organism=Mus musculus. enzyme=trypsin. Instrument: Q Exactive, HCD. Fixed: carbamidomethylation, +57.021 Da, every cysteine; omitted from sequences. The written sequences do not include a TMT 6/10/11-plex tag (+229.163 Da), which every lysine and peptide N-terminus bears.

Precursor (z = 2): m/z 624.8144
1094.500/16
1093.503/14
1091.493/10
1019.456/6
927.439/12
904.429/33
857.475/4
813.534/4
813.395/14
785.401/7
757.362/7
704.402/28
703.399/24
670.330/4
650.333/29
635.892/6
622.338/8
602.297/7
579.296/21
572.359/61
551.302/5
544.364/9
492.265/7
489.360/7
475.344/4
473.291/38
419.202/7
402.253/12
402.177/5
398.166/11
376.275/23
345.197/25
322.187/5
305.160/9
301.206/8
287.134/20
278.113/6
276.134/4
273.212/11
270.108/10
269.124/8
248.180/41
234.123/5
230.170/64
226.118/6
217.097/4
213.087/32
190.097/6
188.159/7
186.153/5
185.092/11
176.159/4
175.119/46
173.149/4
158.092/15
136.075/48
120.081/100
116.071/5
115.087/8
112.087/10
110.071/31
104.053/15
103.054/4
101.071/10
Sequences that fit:
- DFSAYNFR - secure, 99%
Explained intensity: 46%
Observed mass: 1247.614 Da
Identified fragments:
112.087,imm. R-NH3
120.081,imm. F
136.075,imm. Y
158.092,y1-NH3
175.119,y1
230.170,cleaved tag
305.160,y2-NH3
322.187,y2
345.197,b1
419.202,y3-NH3
492.265,b2
551.302,a3
579.296,b3
622.338,a4
650.333,b4
670.330,y5
757.362,y6
785.401,a5
813.395,b5
904.429,y7
927.439,b6